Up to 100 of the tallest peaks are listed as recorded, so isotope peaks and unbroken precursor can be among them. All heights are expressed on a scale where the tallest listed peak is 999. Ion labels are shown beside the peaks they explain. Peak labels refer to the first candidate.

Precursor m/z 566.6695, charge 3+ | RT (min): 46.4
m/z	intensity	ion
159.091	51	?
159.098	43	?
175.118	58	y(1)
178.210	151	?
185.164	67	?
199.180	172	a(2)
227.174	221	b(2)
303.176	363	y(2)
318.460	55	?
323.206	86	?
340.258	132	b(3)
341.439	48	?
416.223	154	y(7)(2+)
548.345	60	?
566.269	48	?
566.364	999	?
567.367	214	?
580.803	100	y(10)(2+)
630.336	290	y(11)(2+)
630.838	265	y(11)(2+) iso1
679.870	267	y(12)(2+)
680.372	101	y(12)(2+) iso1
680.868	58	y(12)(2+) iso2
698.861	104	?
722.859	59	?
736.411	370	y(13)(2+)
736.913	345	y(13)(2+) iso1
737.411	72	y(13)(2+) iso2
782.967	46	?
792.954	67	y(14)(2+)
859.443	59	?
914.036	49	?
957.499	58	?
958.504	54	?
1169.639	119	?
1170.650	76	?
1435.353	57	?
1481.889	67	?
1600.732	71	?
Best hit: LLLVVITDTGRVDQR
How sure: very strong, 99%
Intensity explained: 53% | Backbone bonds with an ion: 8 of 14 | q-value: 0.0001 | Source protein: Heat-inducible transcription repressor HrcA (hrcA, A0R0T9) | Residues: 148-162

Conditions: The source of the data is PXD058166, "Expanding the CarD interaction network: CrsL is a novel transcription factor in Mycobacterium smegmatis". Material from Mycolicibacterium smegmatis was analysed. Conditions of this sample: material: cells; genotype: ApeB-FLAG; treatment: anhydrotetracycline induction; dose: 10 ng/mL anhydrotetracycline; time: stationary phase (24 h); medium: Middlebrook 7H9 with 0.2% glycerol and 0.05% Tween 80; extract: anti-FLAG immunoprecipitation eluate. The digestion used trypsin. Note that the data were acquired on Orbitrap Fusion Lumos with HCD fragmentation.